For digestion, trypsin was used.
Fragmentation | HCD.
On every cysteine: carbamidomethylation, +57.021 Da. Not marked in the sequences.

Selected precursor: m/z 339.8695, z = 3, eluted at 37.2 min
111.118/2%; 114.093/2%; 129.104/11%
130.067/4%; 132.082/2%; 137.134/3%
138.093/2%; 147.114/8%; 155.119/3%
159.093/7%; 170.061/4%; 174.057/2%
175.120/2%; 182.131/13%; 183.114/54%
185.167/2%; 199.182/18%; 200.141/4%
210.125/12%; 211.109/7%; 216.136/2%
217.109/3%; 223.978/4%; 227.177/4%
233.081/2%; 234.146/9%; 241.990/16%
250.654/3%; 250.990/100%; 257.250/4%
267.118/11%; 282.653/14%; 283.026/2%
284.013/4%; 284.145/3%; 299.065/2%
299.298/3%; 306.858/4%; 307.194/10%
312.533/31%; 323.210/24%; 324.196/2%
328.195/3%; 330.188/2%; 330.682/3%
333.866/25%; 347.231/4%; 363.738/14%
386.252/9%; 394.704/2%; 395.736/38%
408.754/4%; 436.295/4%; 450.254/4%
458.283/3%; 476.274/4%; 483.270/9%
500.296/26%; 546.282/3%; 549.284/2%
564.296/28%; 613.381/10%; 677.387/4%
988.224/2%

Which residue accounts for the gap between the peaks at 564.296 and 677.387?
Gap 113.091: leucine or isoleucine (L/I), residue mass 113.084.

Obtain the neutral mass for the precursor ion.
M = (m/z − 1.00728) × 3 = 1016.587 Da.

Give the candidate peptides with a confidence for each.
QVLLNM[+15.9949]RK 0.99

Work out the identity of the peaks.
  147.114 y1 +K
  450.254 y3 +M[+15.9949]R
  564.296 y4 +N
  282.653 y4++
  677.387 y5 +L
  395.736 y6++ +L
  129.104 y1-H2O
  386.252 y3-CH4SO
  500.296 y4-CH4SO
  250.654 y4-CH4SO++
  613.381 y5-CH4SO
  330.682 y5-NH3++
  363.738 y6-CH4SO++
  210.125 b2-H2O
  211.109 b2-NH3
  323.210 b3-H2O
  324.196 b3-NH3
  436.295 b4-H2O
  200.141 a2
  333.866 prec-H2O+++

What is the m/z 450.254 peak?
Identity of m/z 450.254: y3 - the last 3 residues (MRK), charge 1+.

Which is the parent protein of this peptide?
Tyrosine-protein phosphatase non-receptor type 2 (PTPN2, P17706), residues 246 to 253.

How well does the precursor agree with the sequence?
m/z calculated: 339.8673. Resulting error: +6.5 ppm.

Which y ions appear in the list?
y1, y3, y4, y5 and y6.